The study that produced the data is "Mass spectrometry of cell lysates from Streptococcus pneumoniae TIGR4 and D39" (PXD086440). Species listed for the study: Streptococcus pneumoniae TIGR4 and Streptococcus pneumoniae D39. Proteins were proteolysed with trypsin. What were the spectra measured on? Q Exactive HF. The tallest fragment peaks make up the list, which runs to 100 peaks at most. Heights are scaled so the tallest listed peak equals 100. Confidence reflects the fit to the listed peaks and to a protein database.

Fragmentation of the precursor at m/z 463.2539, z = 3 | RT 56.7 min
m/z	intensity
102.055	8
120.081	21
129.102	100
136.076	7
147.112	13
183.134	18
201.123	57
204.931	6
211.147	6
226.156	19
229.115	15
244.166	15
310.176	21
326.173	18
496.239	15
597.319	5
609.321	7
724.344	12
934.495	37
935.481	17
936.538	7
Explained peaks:
147.11  y1
310.18  y2
496.24  y4
609.32  y5
724.34  y6
934.50  y8
229.12  b2
326.17  b3
129.10  y1-H2O
201.12  a2
226.16  PK internal
102.06  E immonium
136.08  Y immonium
Assignment: VEPKPIDLGEYK (prob. 99%)
Share of listed intensity explained: 77%
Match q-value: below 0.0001
Precursor neutral mass: 1386.740 Da
Order not shown by the fragments: V1-E2, P5-I6, G9-E10